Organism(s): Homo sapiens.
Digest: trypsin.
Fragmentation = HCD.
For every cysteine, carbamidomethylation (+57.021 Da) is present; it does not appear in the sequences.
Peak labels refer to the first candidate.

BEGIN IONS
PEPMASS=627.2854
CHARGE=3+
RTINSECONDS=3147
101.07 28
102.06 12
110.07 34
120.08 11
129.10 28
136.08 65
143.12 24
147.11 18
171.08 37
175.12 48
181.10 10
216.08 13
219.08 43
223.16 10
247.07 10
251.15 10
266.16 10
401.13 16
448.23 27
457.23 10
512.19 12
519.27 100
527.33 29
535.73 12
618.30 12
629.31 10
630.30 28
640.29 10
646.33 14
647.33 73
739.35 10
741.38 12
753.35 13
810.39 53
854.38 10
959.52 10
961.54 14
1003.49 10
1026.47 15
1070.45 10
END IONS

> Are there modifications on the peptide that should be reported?
The answer is no.

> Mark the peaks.
175.12 y1 +R; 448.23 y3 +CL; 519.27 y4 +A; 647.33 y5 +Q; 810.39 y6 +Y; 1026.47 y8 +SE; 753.35 y12 2+; 247.07 b2 +DM; 512.19 b4 +QH; 640.29 b5 +K; 739.35 b6 +V; 854.38 b7 +D; 1070.45 b9 +SE; 535.73 b9 2+; 630.30 y5-NH3; 219.08 a2; 266.16 int. HK; 101.07 Imm-Q; 102.06 Imm-E; 110.07 Imm-H; 136.08 Imm-Y

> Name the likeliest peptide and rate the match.
DMQHKVDSEYQACLR
How sure: very high, 99%

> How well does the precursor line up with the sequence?
Using the theoretical m/z of 627.2857, one obtains an error of -0.5 ppm.

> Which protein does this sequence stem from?
Probable E3 ubiquitin-protein ligase MARCHF10 (MARCHF10, Q8NA82), residues 20 to 34.

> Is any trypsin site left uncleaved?
1, located after K5.

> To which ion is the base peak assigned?
Assignment for m/z 519.27: y4, i.e. the last 4 residues (ACLR), charge 1+.